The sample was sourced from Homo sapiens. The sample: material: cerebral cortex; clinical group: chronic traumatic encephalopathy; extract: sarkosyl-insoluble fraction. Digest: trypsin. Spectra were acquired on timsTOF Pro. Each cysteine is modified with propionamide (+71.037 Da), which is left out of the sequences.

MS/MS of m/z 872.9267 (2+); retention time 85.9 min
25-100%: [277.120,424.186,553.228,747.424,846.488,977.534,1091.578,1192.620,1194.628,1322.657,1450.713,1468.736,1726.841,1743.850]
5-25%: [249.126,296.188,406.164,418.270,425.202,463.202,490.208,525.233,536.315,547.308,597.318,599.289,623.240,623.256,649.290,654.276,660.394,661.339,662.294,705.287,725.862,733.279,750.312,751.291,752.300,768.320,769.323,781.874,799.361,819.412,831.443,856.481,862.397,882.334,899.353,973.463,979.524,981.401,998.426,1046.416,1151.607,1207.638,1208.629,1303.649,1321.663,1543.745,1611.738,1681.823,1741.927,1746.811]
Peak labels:
418.270	y4
547.308	y5 +E
660.394	y6 +L
747.424	y7 +S
846.488	y8 +V
977.534	y9 +M
1091.578	y10 +N
1192.620	y11 +T
1321.663	y12 +E
661.339	y12²⁺
1468.736	y13 +F
277.120	b2 +FE
424.186	b3 +F
553.228	b4 +E
654.276	b5 +T
768.320	b6 +N
899.353	b7 +M
998.426	b8 +V
1303.649	y12-H2O
1450.713	y13-H2O
725.862	y13-H2O²⁺
750.312	b6-H2O
751.291	b6-NH3
882.334	b7-NH3
981.401	b8-NH3
249.126	a2
525.233	a4
Peptide: FEFETNMVSLEGLTK
Match confidence: 99%
Calculated mass: 1743.8389 Da
Precursor mass error: -0.1 ppm
Bond coverage: 10 of 14
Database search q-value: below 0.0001
Species: Homo sapiens
Measured neutral mass: 1743.839 Da
Residues whose order the peaks leave open: F1-E2, G12-K15